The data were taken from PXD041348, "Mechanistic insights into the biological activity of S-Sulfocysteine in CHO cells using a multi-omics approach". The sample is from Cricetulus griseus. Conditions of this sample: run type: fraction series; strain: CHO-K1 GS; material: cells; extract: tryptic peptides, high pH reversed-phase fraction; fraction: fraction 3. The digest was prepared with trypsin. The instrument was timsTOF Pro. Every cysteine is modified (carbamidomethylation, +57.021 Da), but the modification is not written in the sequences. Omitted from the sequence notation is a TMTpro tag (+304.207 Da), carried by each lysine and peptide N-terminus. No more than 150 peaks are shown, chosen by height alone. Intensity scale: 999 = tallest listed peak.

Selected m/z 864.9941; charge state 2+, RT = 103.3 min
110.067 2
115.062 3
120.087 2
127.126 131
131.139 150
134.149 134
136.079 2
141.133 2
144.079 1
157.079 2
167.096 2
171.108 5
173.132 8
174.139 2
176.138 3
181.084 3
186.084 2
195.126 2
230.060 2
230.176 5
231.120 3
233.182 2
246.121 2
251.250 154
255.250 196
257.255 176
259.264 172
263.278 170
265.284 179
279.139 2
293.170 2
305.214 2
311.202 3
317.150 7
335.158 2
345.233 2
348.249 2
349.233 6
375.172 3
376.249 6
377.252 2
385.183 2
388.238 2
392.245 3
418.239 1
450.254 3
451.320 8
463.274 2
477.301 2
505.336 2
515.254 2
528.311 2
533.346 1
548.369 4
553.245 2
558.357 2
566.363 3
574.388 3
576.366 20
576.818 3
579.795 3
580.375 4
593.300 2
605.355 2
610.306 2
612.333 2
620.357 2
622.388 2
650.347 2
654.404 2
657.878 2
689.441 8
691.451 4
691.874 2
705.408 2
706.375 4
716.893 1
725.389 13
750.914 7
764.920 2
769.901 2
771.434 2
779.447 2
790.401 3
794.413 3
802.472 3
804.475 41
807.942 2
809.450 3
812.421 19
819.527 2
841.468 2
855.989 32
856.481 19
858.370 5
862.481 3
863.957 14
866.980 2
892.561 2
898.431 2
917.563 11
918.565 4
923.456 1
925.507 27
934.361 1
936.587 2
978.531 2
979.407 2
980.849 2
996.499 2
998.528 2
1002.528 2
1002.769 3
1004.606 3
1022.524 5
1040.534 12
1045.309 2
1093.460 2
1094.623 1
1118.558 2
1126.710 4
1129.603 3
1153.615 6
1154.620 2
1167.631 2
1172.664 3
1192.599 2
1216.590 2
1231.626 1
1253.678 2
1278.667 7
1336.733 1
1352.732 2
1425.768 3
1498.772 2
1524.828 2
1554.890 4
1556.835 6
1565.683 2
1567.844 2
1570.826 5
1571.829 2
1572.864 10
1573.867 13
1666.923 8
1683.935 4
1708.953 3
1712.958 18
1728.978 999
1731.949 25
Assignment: ATVLDLSCNK, 0.90
Modified residues: only the fixed ones
Chemical formula: C62[13C]14H131N15[15N]4O23S
Precursor mass error: -0.0 ppm
Share of listed intensity explained: 53%
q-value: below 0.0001
Measured neutral mass: 1727.974 Da
Residues the ladder does not order: C8-N9
Interpreted peaks: [(1728.98, "prec+"), (131.14, "reporter ion"), (134.15, "reporter ion"), (127.13, "reporter ion"), (804.48, "b5+"), (855.99, "prec-H2O++"), (925.51, "y5+"), (576.37, "b3+"), (812.42, "y4+"), (725.39, "y3+"), (1040.53, "y6+"), (917.56, "b6+"), (451.32, "y1+"), (1278.67, "b9+"), (1153.62, "y7+"), (376.25, "b1+"), (1022.52, "y6-H2O+"), (918.57, "b6+ M+1"), (548.37, "a3+"), (794.41, "y4-H2O+"), (477.30, "b2+"), (305.21, "whole tag"), (558.36, "b3-H2O+"), (377.25, "b1+ M+1"), (1154.62, "y7+ M+1")]